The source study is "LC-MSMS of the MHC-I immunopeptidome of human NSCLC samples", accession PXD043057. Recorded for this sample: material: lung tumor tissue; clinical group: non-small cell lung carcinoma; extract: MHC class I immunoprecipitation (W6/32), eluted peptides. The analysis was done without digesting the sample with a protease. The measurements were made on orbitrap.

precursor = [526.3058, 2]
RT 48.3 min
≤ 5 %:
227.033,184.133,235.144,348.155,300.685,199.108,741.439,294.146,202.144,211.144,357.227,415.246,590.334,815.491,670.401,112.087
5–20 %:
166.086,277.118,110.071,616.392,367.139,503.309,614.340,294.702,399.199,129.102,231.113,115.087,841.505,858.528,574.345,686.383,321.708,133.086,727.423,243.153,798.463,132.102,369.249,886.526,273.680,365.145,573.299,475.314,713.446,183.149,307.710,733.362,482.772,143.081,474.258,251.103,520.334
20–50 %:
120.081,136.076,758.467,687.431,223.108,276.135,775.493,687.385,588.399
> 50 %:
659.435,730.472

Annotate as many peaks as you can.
{"112.087": "immonium R-NH3", "120.081": "immonium F", "166.086": "y1", "243.153": "b4-H2O 2+", "276.135": "y2-H2O", "277.118": "y2-NH3", "294.146": "y2", "348.155": "y3-NH3", "415.246": "b3-NH3", "475.314": "a4", "503.309": "b4", "588.399": "a5", "616.392": "b5", "659.435": "a6", "670.401": "b6-NH3", "687.431": "b6", "730.472": "a7", "741.439": "b7-NH3", "758.467": "b7", "858.528": "a8", "886.526": "b8"}

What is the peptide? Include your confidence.
RFKALAAQF (prob. 0.99)

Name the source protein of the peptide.
Meiosis regulator and mRNA stability factor 1 (MARF1, Q9Y4F3), residues 1335 to 1343.